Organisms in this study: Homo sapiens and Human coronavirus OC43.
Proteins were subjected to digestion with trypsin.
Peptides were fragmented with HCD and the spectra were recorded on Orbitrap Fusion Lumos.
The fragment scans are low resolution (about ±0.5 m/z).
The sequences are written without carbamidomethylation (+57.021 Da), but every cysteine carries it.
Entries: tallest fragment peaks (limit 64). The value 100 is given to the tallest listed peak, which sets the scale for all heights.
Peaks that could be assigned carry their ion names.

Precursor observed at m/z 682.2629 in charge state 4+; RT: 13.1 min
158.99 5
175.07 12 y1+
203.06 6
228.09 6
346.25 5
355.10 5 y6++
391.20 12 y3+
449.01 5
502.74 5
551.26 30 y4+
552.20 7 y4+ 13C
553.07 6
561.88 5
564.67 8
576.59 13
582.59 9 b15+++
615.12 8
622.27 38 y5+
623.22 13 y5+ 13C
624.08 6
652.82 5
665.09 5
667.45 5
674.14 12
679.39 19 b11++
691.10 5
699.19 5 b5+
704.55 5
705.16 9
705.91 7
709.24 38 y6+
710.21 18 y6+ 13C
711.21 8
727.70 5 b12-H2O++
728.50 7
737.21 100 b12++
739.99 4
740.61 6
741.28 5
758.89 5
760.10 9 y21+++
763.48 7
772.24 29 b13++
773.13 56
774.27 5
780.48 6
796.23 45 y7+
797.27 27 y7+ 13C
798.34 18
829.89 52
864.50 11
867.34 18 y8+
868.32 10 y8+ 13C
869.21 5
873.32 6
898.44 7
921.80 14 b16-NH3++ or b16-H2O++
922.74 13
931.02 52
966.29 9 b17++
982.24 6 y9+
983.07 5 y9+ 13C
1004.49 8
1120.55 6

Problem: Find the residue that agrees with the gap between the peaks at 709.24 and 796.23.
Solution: Subtraction gives 86.99, which matches the residue mass of serine (S) (87.03).

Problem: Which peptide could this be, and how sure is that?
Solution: RYESYGM(ox)HSDDDANSDASSACSER (secure)

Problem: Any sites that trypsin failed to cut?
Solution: The count is 1, after R1.

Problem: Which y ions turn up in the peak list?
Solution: y1, y3, y4, y5, y6, y7, y8, y9 and y21.

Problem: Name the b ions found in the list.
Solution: b5, b11, b12, b13, b15 and b17.

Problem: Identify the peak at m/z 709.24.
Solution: m/z 709.24 is labelled y6+, which refers to the last 6 residues (SACSER), charge 1+.